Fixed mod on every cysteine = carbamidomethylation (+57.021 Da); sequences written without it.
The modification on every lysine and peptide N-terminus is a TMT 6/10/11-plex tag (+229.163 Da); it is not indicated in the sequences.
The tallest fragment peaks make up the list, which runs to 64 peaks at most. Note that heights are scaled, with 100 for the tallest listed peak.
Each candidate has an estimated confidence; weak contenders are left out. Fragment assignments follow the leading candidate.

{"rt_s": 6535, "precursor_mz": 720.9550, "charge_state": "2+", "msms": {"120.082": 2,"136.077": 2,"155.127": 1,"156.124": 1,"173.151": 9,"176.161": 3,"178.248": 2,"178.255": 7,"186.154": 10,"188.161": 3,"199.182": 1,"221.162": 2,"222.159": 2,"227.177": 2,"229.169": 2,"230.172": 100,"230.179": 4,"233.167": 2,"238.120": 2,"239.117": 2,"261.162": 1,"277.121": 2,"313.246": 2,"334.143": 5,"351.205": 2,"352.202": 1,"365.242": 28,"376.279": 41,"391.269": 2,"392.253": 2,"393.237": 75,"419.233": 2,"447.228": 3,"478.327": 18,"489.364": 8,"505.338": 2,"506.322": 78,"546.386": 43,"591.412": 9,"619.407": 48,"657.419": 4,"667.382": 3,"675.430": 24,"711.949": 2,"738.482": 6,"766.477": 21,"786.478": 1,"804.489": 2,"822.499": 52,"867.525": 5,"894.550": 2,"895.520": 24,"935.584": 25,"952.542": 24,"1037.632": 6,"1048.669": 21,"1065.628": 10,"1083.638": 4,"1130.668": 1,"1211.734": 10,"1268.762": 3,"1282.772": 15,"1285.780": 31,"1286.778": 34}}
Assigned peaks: 120.082 imm. F, 136.077 imm. Y, 199.182 int(LI-CO), 227.177 int(LI), 230.172 cleaved tag, 233.167 int(IF-CO), 261.162 int(IF), 277.121 int(FE), 334.143 int(FEG), 365.242 a1, 376.279 y1, 393.237 b1, 447.228 int(IFEG), 478.327 a2, 489.364 y2, 506.322 b2, 546.386 y3, 591.412 a3, 619.407 b3, 657.419 y4-H2O, 675.430 y4, 711.949 parent-H2O++, 738.482 a4, 766.477 b4, 804.489 y5-H2O, 822.499 y5, 867.525 a5, 895.520 b5, 935.584 y6, 952.542 b6, 1037.632 a7, 1048.669 y7, 1065.628 b7
Best candidate: YLIFEGIK
Assignment confidence: firm
Molecular formula: C65[13C]8H115N11[15N]2O16; Calculated monoisotopic mass: 1439.8794 Da; Intensity explained: 81%; Backbone bonds with an ion: 7 of 7; Measured neutral mass: 1439.895 Da; Order not fixed by the main ion series: none

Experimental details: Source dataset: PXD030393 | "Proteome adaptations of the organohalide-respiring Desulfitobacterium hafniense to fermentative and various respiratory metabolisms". The sample analysed here came from Desulfitobacterium hafniense DCB-2. The digesting enzyme was trypsin. Peptides were fragmented with HCD and the spectra were recorded on Orbitrap Fusion Lumos.